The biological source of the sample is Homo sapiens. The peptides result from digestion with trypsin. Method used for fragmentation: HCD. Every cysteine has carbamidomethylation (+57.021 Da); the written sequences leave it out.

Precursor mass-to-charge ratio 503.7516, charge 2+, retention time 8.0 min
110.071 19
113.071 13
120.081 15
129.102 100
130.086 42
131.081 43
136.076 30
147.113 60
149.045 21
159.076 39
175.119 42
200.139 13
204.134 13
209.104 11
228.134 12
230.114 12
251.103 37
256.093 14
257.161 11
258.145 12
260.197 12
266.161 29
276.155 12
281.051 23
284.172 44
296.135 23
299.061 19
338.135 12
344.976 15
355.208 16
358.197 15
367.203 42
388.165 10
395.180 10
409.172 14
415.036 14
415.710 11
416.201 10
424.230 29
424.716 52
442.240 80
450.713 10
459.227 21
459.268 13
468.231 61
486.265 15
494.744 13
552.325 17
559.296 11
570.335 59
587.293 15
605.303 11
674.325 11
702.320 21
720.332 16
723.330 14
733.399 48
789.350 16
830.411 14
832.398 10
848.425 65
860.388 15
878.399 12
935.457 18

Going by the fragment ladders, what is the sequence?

Neutral precursor mass: 1005.489 Da, from m/z 503.7516 at charge 2+.

y ladder as read from the C-terminus, with water plus a proton (19.018) as the base:
y1 147.113: +128.095 = K
y2 284.172: +137.059 = H
y3 355.208: +71.036 = A
y4 442.240: +87.032 = S
y5 570.335: +128.095 = K
y6 733.399: +163.064 = Y
y7 848.425: +115.026 = D
y8 935.457: +87.032 = S
Beyond the last y ion, up to the whole peptide (MH+): 71.04 = A

Stepping through the b ions from the N-terminus, beginning from a proton (1.007):
b2 159.076: +158.069 = possibly A + S, or G + T (order not shown)
b? 723.330: +564.254 = a stretch that the mass alone does not identify
b? 860.388: +137.058 = H
The gap from the last b ion to the whole peptide (MH+, less water) is 128.10, which corresponds to K

The sequence assigned to this spectrum is ASDYKSAHK, and its computed mass is 1005.488 Da.

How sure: 99%
Matched peaks:
y1 147.113
y2 284.172
y3 355.208
y4 442.240
y5 570.335
y6 733.399
y6++ 367.203
y7 848.425
y7++ 424.716
y8 935.457
y8++ 468.231
b2 159.076
b7 723.330
b8 860.388
y1-H2O 129.102
y1-NH3 130.086
y2-H2O 266.161
y4-H2O 424.230
y5-H2O 552.325
y6-H2O++ 358.197
y7-H2O 830.411
y7-H2O++ 415.710
y7-NH3++ 416.201
y8-H2O++ 459.227
b3-H2O 256.093
a2 131.081
a8 832.398
p-H2O++ 494.744
internal AH 209.104
internal SAH 296.135
Imm-H 110.071
Imm-Y 136.076